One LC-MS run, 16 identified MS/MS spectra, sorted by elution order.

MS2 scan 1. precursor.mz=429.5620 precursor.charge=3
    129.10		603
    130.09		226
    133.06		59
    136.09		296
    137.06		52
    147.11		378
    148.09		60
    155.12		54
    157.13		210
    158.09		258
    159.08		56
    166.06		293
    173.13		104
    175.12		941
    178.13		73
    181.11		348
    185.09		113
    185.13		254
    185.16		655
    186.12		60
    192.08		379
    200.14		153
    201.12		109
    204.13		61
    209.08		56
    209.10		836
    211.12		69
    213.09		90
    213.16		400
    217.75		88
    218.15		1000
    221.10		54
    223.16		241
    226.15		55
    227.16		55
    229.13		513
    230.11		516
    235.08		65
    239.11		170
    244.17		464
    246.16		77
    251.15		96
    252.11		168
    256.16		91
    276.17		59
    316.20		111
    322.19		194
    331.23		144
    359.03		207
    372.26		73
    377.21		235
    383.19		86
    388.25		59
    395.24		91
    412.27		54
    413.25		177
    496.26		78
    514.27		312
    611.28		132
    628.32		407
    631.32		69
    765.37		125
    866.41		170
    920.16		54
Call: AHIVTHNHTTR
Probability: 99%
Explained intensity: 30% | Bond coverage: 9 of 10 | Species: Proteus mirabilis
Fragment assignments: y1-NH3 = 158.09, y1 = 175.12, a2 = 181.11, b2 = 209.10, y2 = 276.17, b3 = 322.19, y3 = 377.21, y6++ = 383.19, y4-H2O = 496.26, y4 = 514.27, y5-NH3 = 611.28, y5 = 628.32, y6 = 765.37, y7 = 866.41

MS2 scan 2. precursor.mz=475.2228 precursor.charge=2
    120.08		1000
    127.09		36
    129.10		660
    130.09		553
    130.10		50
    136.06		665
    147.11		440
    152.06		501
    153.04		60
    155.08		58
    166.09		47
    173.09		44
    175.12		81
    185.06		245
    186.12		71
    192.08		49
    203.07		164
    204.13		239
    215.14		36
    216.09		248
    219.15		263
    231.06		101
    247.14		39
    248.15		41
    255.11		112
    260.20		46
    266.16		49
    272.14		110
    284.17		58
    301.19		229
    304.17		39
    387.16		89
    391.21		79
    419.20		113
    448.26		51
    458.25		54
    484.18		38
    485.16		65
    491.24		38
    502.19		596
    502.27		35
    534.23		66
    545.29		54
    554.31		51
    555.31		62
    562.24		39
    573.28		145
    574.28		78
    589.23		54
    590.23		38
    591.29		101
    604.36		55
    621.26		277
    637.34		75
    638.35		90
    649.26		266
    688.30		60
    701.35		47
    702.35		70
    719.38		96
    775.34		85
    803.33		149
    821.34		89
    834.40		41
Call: DDDRFPGK
Probability: 99%
Explained intensity: 59% | Bond coverage: 6 of 7 | Species: Proteus mirabilis
Fragment assignments: imm. F = 120.08, int PG-CO = 127.09, y1-H2O = 129.10, y1-NH3 = 130.09, y1 = 147.11, int PG = 155.08, y2-H2O = 186.12, a2 = 203.07, y2 = 204.13, b2 = 231.06, int DR = 272.14, y3 = 301.19, int DDR = 387.16, int DRF = 419.20, y4 = 448.26, int RFPG = 458.25, b4-H2O = 484.18, b4-NH3 = 485.16, b4 = 502.19, int DDRF = 534.23, y5 = 604.36, a5 = 621.26, b5 = 649.26, y6 = 719.38, a7 = 775.34, b7 = 803.33

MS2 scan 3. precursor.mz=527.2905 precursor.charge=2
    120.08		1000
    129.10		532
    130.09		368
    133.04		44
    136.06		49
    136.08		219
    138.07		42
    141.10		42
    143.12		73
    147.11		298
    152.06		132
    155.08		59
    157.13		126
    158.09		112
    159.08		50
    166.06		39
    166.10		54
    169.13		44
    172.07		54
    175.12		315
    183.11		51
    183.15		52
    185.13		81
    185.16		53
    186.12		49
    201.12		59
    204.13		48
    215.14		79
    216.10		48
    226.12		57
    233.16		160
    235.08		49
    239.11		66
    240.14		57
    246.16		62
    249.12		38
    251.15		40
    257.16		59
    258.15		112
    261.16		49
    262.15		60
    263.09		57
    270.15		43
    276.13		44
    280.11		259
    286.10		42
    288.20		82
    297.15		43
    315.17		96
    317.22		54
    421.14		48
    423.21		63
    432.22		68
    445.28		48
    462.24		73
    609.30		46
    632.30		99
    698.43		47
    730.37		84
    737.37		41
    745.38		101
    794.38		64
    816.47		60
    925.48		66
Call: KGEFFQAVK
Probability: 99%
Explained intensity: 42% | Bond coverage: 7 of 8 | Species: Proteus mirabilis
Fragment assignments: imm. F = 120.08, y1-H2O = 129.10, y1-NH3 = 130.09, y1 = 147.11, b2 = 186.12, b3-H2O = 297.15, b3 = 315.17, y3 = 317.22, int FFQ = 423.21, y4 = 445.28, b4 = 462.24, b5 = 609.30, b6 = 737.37, y8 = 925.48

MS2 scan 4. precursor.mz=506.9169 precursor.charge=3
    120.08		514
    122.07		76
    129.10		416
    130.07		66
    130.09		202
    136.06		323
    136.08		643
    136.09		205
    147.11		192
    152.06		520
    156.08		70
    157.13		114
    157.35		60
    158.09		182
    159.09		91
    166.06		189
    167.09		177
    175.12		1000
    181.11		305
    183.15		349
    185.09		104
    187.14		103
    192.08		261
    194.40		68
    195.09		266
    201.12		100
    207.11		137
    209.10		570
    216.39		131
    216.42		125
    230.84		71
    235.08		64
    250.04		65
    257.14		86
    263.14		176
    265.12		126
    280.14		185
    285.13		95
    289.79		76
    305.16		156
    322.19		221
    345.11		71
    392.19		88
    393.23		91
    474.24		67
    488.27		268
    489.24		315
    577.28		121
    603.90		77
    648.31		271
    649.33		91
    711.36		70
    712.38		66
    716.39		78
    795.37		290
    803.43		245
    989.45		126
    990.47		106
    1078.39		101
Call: AHALHGHFASWER
Probability: 99%
Explained intensity: 35% | Bond coverage: 8 of 12 | Species: Proteus mirabilis
Fragment assignments: imm. F = 120.08, y1-NH3 = 158.09, imm. W = 159.09, y1 = 175.12, a2 = 181.11, b2 = 209.10, b3 = 280.14, int HAL = 322.19, b4 = 393.23, y4 = 577.28, y5 = 648.31, y6 = 795.37, y8 = 989.45

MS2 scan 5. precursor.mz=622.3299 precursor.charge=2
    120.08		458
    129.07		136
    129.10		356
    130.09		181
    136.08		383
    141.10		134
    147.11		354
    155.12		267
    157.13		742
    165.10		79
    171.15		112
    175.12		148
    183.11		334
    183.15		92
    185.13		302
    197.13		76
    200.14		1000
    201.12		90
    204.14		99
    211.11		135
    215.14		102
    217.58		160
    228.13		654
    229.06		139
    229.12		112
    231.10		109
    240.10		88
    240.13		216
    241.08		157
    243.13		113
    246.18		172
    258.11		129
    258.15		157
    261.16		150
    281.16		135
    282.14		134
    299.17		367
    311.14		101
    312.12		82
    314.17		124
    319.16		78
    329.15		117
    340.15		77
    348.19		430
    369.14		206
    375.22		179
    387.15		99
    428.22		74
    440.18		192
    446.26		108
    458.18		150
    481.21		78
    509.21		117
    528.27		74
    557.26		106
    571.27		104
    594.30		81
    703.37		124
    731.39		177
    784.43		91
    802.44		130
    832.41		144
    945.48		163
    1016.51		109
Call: NLALEEQAVEK
Probability: 99%
Explained intensity: 42% | Bond coverage: 7 of 10 | Species: Proteus mirabilis
Fragment assignments: y1-H2O = 129.10, y1-NH3 = 130.09, y1 = 147.11, a2 = 200.14, b2-NH3 = 211.11, b2 = 228.13, y2-H2O = 258.15, b3-H2O = 281.16, b3-NH3 = 282.14, b3 = 299.17, int EQA-H2O = 311.14, int ALE = 314.17, int EQA = 329.15, int EEQ-H2O = 369.14, y3 = 375.22, int EEQ = 387.15, int EQAV = 428.22, y4 = 446.26, int EEQA = 458.18, y6 = 703.37, y7 = 832.41, y8 = 945.48

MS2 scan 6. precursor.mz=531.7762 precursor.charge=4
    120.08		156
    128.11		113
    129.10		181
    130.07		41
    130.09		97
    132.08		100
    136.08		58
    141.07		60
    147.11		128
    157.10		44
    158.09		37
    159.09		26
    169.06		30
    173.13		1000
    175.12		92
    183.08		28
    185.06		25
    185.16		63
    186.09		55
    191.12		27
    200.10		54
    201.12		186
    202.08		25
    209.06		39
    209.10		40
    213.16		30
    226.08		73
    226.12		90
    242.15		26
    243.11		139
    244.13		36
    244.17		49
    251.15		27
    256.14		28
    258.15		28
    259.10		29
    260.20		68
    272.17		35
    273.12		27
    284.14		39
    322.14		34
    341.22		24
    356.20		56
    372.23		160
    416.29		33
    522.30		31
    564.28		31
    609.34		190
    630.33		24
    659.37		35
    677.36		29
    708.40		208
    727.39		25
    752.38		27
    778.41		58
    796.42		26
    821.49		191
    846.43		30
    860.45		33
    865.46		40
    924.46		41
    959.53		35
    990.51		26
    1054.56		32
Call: SIVGSNAFAHSSGIHQDGVLK
Probability: 90%
Explained intensity: 44% | Bond coverage: 5 of 20 | Species: Proteus mirabilis
Fragment assignments: imm. F = 120.08, y1-H2O = 129.10, y1-NH3 = 130.09, y1 = 147.11, a2 = 173.13, b2 = 201.12, int VGS-H2O = 226.12, int VGS = 244.13, int SGI = 258.15, int GSN = 259.10, y2 = 260.20, int SNA = 273.12, y4 = 416.29, y12-H2O++ = 630.33, y6 = 659.37

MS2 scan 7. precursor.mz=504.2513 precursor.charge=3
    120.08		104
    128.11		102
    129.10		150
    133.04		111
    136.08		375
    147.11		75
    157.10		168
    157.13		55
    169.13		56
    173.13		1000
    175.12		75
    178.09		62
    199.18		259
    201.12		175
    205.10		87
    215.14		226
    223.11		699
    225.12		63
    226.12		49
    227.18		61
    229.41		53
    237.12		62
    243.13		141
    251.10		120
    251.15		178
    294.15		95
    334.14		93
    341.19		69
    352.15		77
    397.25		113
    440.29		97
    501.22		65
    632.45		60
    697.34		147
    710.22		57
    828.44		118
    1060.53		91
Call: SLSYTMGC[+57.0215]TLHLK
Probability: 90%
Explained intensity: 43% | Bond coverage: 5 of 12 | Species: Proteus mirabilis
Fragment assignments: y1-H2O = 129.10, imm. C(cam) = 133.04, imm. Y = 136.08, y1 = 147.11, a2 = 173.13, b2 = 201.12, int SYT-H2O = 334.14, int SYT = 352.15, y3 = 397.25, y7 = 828.44, y9 = 1060.53

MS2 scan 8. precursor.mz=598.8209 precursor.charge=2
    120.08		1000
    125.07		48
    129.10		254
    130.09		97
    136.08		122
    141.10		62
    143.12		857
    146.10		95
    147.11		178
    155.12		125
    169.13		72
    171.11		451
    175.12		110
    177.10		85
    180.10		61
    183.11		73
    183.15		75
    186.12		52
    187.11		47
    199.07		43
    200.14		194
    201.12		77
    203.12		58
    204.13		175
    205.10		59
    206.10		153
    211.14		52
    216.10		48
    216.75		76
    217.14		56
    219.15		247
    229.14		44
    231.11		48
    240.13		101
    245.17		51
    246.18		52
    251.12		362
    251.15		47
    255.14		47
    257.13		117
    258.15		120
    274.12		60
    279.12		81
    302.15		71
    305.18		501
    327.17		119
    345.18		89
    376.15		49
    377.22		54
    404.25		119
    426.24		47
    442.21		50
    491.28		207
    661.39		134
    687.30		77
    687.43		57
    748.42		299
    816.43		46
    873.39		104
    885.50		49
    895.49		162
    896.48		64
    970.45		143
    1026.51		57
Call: AVMFSGLSVTGK
Probability: 99%
Explained intensity: 64% | Bond coverage: 9 of 11 | Species: Proteus mirabilis
Fragment assignments: imm. F = 120.08, y1-H2O = 129.10, y1-NH3 = 130.09, a2 = 143.12, y1 = 147.11, b2 = 171.11, int LS-H2O = 183.11, y2-H2O = 186.12, y2-NH3 = 187.11, int LS = 201.12, int VM-CO = 203.12, y2 = 204.13, int VM = 231.11, int SGL-H2O = 240.13, int MF-CO = 251.12, int SGL = 258.15, int MF = 279.12, b3 = 302.15, y3 = 305.18, int SGLS = 345.18, y4 = 404.25, y5 = 491.28, y7 = 661.39, y8 = 748.42, y9 = 895.49

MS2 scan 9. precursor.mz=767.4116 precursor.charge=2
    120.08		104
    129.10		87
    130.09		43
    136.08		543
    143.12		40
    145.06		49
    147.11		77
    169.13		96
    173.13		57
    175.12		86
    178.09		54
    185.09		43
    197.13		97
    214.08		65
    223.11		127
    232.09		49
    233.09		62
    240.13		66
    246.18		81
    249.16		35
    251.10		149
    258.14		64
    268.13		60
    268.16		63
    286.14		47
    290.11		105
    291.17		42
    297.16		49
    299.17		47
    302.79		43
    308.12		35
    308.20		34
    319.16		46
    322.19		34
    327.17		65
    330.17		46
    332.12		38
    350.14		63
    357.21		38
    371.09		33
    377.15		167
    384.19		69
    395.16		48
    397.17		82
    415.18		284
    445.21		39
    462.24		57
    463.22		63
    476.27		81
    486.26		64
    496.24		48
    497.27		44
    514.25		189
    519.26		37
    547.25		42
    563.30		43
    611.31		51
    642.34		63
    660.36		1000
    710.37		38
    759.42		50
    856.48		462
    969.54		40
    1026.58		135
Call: YSGSIGLPVPSTEVK
Probability: 99%
Explained intensity: 77% | Bond coverage: 12 of 14 | Species: Proteus mirabilis
Fragment assignments: y1-H2O = 129.10, y1-NH3 = 130.09, imm. Y = 136.08, int SG = 145.06, y1 = 147.11, int PV-CO = 169.13, int PS = 185.09, int PV = 197.13, int SGS-H2O = 214.08, a2 = 223.11, int SGS = 232.09, b2-H2O = 233.09, int GSI-H2O = 240.13, y2 = 246.18, b2 = 251.10, int GSI = 258.14, int PST-H2O = 268.13, int GLP = 268.16, int PST = 286.14, b3-H2O = 290.11, b3 = 308.12, int TEV = 330.17, y3-H2O = 357.21, b4-H2O = 377.15, b4 = 395.16, int PSTE = 415.18, y4 = 476.27, int PSTEV = 514.25, b6-H2O = 547.25, y5 = 563.30, int PVPSTE = 611.31, y6-H2O = 642.34, y6 = 660.36, y7 = 759.42, y8 = 856.48, y9 = 969.54, y10 = 1026.58

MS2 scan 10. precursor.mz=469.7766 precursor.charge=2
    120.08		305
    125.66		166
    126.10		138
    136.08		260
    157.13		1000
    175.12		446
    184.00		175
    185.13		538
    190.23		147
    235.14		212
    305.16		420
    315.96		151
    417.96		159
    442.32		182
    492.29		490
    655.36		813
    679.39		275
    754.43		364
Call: ALVYGIFR
Probability: 99%
Explained intensity: 74% | Bond coverage: 4 of 7 | Species: Proteus mirabilis
Fragment assignments: imm. F = 120.08, imm. Y = 136.08, a2 = 157.13, y1 = 175.12, b2 = 185.13, y2-NH3 = 305.16, y4 = 492.29, y5 = 655.36, y6 = 754.43

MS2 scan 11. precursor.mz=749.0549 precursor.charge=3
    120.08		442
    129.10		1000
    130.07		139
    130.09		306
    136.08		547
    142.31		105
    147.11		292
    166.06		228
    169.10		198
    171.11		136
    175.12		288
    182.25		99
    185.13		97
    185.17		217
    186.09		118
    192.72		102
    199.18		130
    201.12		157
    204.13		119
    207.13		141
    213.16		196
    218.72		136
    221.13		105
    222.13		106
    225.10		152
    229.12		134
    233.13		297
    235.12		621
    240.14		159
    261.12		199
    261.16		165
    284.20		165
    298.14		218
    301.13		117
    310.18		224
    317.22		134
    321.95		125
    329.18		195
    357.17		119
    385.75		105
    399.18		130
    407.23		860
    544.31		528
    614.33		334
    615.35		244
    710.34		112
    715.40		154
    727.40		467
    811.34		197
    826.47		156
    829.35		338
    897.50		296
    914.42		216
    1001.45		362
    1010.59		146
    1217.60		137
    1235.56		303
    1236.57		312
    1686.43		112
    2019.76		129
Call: KEGADLIVAIPHSGFSSEPYK
Probability: 99%
Explained intensity: 48% | Bond coverage: 10 of 20 | Species: Proteus mirabilis
Fragment assignments: imm. F = 120.08, y1-H2O = 129.10, y1-NH3 = 130.09, imm. Y = 136.08, y1 = 147.11, b2-H2O = 240.14, int IVA = 284.20, b3-NH3 = 298.14, y2 = 310.18, int GADL = 357.17, y3 = 407.23, y6 = 710.34, b7 = 727.40, b8 = 826.47, b9 = 897.50, y8 = 914.42, y9 = 1001.45, b10 = 1010.59, y11 = 1235.56, y11 13C = 1236.57

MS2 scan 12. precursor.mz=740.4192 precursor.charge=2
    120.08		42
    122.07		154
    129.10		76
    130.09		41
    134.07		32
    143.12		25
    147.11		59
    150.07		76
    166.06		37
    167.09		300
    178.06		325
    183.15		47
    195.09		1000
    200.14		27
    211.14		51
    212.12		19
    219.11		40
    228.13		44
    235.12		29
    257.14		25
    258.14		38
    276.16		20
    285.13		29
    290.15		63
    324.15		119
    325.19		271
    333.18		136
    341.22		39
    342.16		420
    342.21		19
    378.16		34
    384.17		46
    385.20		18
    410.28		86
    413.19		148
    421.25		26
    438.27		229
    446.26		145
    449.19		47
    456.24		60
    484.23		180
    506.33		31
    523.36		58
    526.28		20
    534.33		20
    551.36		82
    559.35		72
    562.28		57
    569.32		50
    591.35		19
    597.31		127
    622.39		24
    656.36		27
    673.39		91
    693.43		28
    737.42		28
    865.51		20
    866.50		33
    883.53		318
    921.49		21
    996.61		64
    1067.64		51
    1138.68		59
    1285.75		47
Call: GHFAALPLNLLGEK
Probability: 99%
Explained intensity: 79% | Bond coverage: 11 of 13 | Species: Proteus mirabilis
Fragment assignments: imm. F = 120.08, y1-H2O = 129.10, y1-NH3 = 130.09, y1 = 147.11, a2 = 167.09, int LP-CO = 183.15, b2 = 195.09, int LN-CO = 200.14, int LP = 211.14, int FA = 219.11, int LN = 228.13, int HF-CO = 257.14, y2-H2O = 258.14, y2 = 276.16, int HF = 285.13, int FAA = 290.15, b3-H2O = 324.15, int PLN = 325.19, y3 = 333.18, int LNL = 341.22, b3 = 342.16, b4 = 413.19, int LPLN = 438.27, y4 = 446.26, a5 = 456.24, b5 = 484.23, y10++ = 534.33, int PLNLL = 551.36, y5 = 559.35, a6 = 569.32, b6 = 597.31, y6-NH3 = 656.36, y6 = 673.39, y8-H2O = 865.51, y8-NH3 = 866.50, y8 = 883.53, b9 = 921.49, y9 = 996.61, y10 = 1067.64, y11 = 1138.68, y12 = 1285.75

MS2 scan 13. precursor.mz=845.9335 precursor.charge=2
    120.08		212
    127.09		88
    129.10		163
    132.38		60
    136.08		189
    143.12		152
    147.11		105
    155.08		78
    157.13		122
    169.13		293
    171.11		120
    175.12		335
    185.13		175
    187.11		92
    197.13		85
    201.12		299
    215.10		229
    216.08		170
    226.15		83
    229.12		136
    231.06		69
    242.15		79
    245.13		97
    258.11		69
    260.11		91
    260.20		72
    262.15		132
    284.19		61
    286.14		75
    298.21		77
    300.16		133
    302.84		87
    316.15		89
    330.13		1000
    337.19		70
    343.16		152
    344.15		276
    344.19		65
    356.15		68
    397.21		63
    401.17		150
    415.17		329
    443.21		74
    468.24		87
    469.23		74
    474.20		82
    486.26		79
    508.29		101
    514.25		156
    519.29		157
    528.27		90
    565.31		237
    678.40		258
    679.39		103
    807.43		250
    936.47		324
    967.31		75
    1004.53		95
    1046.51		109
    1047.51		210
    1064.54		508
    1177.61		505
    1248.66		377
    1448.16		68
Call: VDDIALQEELGFVSR
Probability: 99%
Explained intensity: 66% | Bond coverage: 12 of 14 | Species: Proteus mirabilis
Fragment assignments: imm. F = 120.08, int LG-CO = 143.12, int IA-CO = 157.13, int LG = 171.11, y1 = 175.12, int IA = 185.13, a2 = 187.11, int DI-CO = 201.12, b2 = 215.10, int DI = 229.12, int DD = 231.06, int LQ = 242.15, y2-NH3 = 245.13, int QE = 258.11, y2 = 262.15, int IAL = 298.21, int DIA = 300.16, b3 = 330.13, int DDI = 344.15, y3-NH3 = 344.19, b4 = 443.21, a5 = 486.26, y4 = 508.29, b5 = 514.25, y5 = 565.31, y6 = 678.40, y7 = 807.43, y8 = 936.47, y9-NH3 = 1047.51, y9 = 1064.54, y10 = 1177.61, y11 = 1248.66

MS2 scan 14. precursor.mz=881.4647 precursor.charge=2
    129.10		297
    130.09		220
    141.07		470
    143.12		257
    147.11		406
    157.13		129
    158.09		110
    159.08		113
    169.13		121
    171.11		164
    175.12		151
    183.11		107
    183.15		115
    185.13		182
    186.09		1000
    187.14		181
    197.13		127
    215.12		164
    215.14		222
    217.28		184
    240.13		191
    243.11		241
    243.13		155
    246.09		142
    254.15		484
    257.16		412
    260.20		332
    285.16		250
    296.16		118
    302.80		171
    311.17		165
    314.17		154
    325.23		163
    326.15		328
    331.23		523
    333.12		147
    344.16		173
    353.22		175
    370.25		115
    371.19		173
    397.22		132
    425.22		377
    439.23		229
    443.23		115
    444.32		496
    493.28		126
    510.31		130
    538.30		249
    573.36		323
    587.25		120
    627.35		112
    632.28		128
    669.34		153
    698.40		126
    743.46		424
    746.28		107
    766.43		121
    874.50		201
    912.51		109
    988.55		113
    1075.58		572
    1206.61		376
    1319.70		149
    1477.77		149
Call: GGAVGTLMSNMGLEIALK
Probability: 99%
Explained intensity: 66% | Bond coverage: 13 of 17 | Species: Proteus mirabilis
Fragment assignments: y1-H2O = 129.10, y1-NH3 = 130.09, int GT-H2O = 141.07, int AV-CO = 143.12, y1 = 147.11, int IA-CO = 157.13, a3 = 158.09, int GT = 159.08, int AV = 171.11, int IA = 185.13, b3 = 186.09, int TL-CO = 187.14, int TL-H2O = 197.13, int TL = 215.14, int LE = 243.13, int NM = 246.09, a4 = 257.16, y2 = 260.20, b4 = 285.16, y3 = 331.23, int MSN = 333.12, b6-H2O = 425.22, b6 = 443.23, y4 = 444.32, y10++ = 538.30, y5 = 573.36, b8-H2O = 669.34, y7 = 743.46, y8 = 874.50, y9 = 988.55, y10 = 1075.58, y11 = 1206.61, y12 = 1319.70, y14 = 1477.77

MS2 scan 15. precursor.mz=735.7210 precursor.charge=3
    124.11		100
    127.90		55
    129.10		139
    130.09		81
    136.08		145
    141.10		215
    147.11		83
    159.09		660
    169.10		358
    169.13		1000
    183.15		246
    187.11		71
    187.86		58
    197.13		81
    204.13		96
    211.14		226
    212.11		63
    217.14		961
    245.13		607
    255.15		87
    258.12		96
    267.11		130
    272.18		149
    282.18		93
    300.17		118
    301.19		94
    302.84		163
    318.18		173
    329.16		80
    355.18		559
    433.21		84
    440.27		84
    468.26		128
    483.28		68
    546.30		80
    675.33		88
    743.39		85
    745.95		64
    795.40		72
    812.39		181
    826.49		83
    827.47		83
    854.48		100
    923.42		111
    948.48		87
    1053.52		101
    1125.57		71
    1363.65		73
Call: LMLPAWLGAGAALQHEIDNGK
Probability: 90%
Explained intensity: 68% | Bond coverage: 9 of 20 | Species: Proteus mirabilis
Fragment assignments: y1-H2O = 129.10, y1-NH3 = 130.09, int PA-CO = 141.10, y1 = 147.11, imm. W = 159.09, int PA = 169.10, int LP-CO = 183.15, y2-NH3 = 187.11, y2 = 204.13, int LP = 211.14, a2 = 217.14, b2 = 245.13, int AW = 258.12, int HE = 267.11, int LPA = 282.18, y3-H2O = 300.17, y3 = 318.18, y6-H2O++ = 329.16, int PAW = 355.18, y4 = 433.21, int LPAW = 468.26, y5 = 546.30, y6 = 675.33, y7 = 812.39, y8-NH3 = 923.42, y9 = 1053.52, y14-NH3 = 1363.65

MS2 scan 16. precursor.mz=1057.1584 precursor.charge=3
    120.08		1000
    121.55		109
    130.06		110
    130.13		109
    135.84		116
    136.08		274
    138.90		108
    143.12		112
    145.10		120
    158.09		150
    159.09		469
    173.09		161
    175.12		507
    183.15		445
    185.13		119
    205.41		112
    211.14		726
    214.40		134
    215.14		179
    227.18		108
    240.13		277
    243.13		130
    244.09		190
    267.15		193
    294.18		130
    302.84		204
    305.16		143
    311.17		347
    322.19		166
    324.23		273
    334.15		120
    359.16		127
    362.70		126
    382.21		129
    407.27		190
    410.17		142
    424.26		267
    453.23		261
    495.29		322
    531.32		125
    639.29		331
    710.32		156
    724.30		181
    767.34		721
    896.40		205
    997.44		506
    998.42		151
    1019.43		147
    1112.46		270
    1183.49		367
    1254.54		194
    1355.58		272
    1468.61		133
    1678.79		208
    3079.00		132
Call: FFDEQGFFWVSTPLITAADTEGAGEMFR
Probability: 99%
Explained intensity: 66% | Bond coverage: 15 of 27 | Species: Proteus mirabilis
Fragment assignments: imm. F = 120.08, int TA-CO = 145.10, y1-NH3 = 158.09, imm. W = 159.09, int TA = 173.09, y1 = 175.12, int PL-CO = 183.15, int PL = 211.14, int IT = 215.14, int LI = 227.18, a2 = 267.15, y2-NH3 = 305.16, y2 = 322.19, int PLI = 324.23, int FW = 334.15, b3 = 410.17, y3 = 453.23, y5 = 639.29, y6 = 710.32, b6 = 724.30, y7 = 767.34, y8 = 896.40, y9 = 997.44, y10 = 1112.46, y11 = 1183.49, y12 = 1254.54, y13 = 1355.58, y16 = 1678.79

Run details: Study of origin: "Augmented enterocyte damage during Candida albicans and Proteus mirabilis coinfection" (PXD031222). Species listed for the study: Candida albicans and Proteus mirabilis HI4320. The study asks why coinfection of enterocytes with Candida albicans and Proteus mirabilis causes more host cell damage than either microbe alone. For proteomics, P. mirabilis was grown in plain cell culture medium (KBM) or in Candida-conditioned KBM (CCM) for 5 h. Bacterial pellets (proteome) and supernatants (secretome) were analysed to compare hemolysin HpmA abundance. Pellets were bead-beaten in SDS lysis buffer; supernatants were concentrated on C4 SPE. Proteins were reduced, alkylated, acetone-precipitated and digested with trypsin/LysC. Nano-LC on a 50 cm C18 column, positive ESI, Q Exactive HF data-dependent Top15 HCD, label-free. Conditions of this sample: strain: HI4320; medium: KBM cell culture medium; treatment: none (unconditioned medium); time: 5 h. Cleavage enzyme: trypsin. What were the spectra measured on? Q Exactive HF.